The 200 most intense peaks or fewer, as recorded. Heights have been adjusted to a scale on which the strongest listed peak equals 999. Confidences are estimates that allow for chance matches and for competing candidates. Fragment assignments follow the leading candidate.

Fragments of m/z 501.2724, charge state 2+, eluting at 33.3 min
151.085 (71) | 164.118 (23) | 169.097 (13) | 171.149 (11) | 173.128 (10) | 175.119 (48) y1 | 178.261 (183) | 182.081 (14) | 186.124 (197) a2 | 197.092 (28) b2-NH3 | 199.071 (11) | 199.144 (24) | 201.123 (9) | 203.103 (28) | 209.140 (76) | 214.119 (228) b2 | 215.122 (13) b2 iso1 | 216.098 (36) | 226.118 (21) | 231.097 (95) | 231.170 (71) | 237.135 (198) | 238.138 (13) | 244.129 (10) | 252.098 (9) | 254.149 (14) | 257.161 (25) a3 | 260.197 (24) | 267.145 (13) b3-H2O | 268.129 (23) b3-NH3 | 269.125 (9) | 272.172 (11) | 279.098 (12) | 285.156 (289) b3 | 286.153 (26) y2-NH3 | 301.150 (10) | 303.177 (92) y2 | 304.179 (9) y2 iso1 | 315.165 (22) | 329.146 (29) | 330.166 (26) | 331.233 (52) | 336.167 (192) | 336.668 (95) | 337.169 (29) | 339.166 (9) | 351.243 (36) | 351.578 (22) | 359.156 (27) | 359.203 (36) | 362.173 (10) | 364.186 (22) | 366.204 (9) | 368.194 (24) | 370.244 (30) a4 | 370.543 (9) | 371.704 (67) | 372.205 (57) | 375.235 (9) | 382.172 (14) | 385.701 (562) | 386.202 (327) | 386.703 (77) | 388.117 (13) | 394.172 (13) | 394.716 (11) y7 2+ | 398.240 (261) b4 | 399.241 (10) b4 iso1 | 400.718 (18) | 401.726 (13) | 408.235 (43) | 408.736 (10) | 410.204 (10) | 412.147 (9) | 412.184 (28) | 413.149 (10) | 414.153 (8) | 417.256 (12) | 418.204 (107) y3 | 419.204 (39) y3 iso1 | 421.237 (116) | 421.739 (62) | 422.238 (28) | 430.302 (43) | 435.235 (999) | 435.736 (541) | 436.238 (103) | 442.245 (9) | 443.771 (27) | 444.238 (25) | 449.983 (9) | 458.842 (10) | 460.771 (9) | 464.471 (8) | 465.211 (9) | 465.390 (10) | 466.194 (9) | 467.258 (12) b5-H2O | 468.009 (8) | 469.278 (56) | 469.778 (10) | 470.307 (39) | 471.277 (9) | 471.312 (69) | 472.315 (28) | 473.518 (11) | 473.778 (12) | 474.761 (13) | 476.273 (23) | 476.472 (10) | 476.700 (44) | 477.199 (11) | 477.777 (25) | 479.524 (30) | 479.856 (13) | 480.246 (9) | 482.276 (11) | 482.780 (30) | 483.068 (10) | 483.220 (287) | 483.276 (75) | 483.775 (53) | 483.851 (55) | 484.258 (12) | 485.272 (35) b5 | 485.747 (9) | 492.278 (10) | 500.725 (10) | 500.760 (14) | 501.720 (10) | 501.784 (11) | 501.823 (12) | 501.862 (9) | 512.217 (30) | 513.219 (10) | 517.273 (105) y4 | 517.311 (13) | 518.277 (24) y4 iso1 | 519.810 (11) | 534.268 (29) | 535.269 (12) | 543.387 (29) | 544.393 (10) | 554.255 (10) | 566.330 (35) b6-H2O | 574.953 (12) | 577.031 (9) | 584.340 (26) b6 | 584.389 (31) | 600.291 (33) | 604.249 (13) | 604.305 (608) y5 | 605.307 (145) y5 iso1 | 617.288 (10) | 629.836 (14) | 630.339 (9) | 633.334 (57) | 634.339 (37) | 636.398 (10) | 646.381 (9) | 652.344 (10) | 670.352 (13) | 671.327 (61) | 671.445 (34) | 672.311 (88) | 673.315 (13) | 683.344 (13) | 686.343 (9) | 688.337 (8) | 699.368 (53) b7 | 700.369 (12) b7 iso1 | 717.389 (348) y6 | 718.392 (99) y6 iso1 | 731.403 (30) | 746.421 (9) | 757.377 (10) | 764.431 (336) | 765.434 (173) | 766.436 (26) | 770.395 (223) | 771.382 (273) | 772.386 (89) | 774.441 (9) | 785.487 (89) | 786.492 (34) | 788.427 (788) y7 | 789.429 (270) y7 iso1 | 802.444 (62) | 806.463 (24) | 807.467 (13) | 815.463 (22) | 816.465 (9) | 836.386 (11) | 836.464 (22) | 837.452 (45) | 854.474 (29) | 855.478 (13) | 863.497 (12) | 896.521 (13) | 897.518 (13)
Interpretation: NVAISVDQR (0.99)
Modifications: none | Mass error: +0.1 ppm | Intensity explained: 33% | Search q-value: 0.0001 | Organism: Homo sapiens | Precursor neutral mass: 1000.530 Da | Order not fixed by the main ion series: N1-V2

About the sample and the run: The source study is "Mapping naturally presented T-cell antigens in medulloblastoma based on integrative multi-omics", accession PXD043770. Biological source: Homo sapiens. Tissue lysed in CHAPS buffer; HLA-I (W6/32) and HLA-II (Tü39/L243) immunoaffinity purification, TFA elution, ultrafiltration; some ZipTip C18 desalted, others direct injection; label-free DDA on Orbitrap Fusion Lumos. Sample conditions: material: brain tumor tissue; clinical group: medulloblastoma; extract: HLA class I immunoprecipitation (W6/32). No protease was added before measurement. The instrument in this experiment was Orbitrap Fusion Lumos; ions were fragmented by CID.